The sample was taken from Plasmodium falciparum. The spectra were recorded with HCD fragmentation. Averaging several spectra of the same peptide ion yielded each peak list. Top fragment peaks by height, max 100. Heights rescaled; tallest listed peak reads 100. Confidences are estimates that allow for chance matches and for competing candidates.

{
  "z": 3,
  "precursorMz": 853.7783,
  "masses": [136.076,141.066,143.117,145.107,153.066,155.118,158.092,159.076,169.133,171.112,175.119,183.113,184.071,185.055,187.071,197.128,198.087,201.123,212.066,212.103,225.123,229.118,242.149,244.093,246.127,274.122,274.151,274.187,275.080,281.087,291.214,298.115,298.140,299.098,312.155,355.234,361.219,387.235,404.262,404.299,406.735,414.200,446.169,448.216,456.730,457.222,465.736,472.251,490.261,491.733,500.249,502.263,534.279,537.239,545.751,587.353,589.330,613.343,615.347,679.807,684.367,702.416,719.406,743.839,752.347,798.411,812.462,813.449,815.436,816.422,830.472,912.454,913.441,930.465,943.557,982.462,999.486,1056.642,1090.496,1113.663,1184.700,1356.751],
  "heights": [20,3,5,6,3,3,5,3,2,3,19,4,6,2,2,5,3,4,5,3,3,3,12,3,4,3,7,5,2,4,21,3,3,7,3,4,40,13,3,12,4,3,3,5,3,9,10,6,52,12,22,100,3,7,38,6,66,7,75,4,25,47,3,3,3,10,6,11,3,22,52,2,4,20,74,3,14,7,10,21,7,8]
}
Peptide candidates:
#1 (+144.10)-ELDLSNNC(+57.02)LGDAGILQLVESVR	99%
Molecular formula: C105[13C]3H183N30[15N]O38S
Theoretical neutral mass: 2558.3132 Da
Cleavages seen: 19 of 21
Order taken from the database: S5-N6, G10-D11
Annotated peaks: y1 at 175.119, y2 at 274.187, y3 at 361.219, y4 at 490.261, y5 at 589.330, y6 at 702.416, y7 at 830.472, y8 at 943.557, y9 at 1056.642, y10 at 1113.663, y11 at 1184.700, y13 at 1356.751, y15²⁺ at 815.436, b1 at 274.151, b2 at 387.235, b3 at 502.263, b4 at 615.347, b6 at 816.422, b7 at 930.465, b8 at 1090.496, y1-NH3 at 158.092, y4-H2O at 472.251, y7-H2O at 812.462, y7-NH3 at 813.449, y7-H2O²⁺ at 406.735, b5-H2O at 684.367, b6-H2O at 798.411, b7-H2O at 912.454, b7-NH3 at 913.441, a4 at 587.353, internal LG-CO at 143.117, internal DA-CO at 159.076, internal LG at 171.112, internal LS-H2O at 183.113, internal DA at 187.071, internal LS at 201.123, internal LD at 229.118, internal LQ at 242.149, internal GDA at 244.093, internal C(+57.02)L-CO at 246.127, internal C(+57.02)L at 274.122, internal NC(+57.02) at 275.080, internal ILQ at 355.234, internal C(+57.02)LGD at 446.169, tag ion at 145.107